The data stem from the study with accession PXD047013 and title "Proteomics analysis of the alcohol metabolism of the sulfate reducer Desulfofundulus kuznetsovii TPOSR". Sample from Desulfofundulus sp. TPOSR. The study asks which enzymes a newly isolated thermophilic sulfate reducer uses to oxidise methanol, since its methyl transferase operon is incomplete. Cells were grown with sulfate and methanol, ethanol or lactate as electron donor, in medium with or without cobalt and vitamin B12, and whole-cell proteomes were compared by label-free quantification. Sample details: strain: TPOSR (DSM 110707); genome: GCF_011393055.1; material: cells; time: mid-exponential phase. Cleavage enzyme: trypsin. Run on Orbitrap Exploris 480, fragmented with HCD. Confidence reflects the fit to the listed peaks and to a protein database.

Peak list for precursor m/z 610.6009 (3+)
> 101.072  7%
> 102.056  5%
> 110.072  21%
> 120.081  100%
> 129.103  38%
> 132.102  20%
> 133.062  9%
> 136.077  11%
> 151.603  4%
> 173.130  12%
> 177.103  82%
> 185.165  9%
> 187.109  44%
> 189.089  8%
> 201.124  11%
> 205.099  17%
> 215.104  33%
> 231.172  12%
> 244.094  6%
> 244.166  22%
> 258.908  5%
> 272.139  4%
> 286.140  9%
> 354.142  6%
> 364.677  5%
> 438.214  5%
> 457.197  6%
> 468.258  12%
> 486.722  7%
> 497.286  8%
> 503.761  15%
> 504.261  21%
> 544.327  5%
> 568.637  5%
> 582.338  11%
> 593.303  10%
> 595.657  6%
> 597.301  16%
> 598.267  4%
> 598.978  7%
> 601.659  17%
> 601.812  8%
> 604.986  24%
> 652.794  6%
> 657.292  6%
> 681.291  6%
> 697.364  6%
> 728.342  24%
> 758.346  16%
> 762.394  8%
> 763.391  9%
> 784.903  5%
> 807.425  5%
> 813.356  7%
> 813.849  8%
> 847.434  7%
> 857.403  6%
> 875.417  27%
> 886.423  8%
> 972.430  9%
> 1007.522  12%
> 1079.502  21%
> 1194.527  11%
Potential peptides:
1. GFSTDQDGFFMESHPK, high
Error: +4.5 ppm
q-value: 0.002
Protein match: Heterodisulfide reductase subunit A (SAMN02745219_00919, A0A1M6DHM5)
Residues: 310-325
Fragment matches:
imm. F: 120.081
a(2): 177.103
y(1)-H2O: 129.103
y(7): 875.417
y(6): 728.342
y(2): 244.166
imm. H: 110.072
y(9): 1079.502
b(2): 205.099
y(5): 597.301
y(4): 468.258
y(10): 1194.527
int(ST): 189.089
y(14)++: 813.356
imm. Q: 101.072
y(7)-H2O: 857.403
int(DQ): 244.094
int(ESH): 354.142
y(11)-H2O++: 652.794
imm. E: 102.056
y(6)++: 364.677
y(7)++: 438.214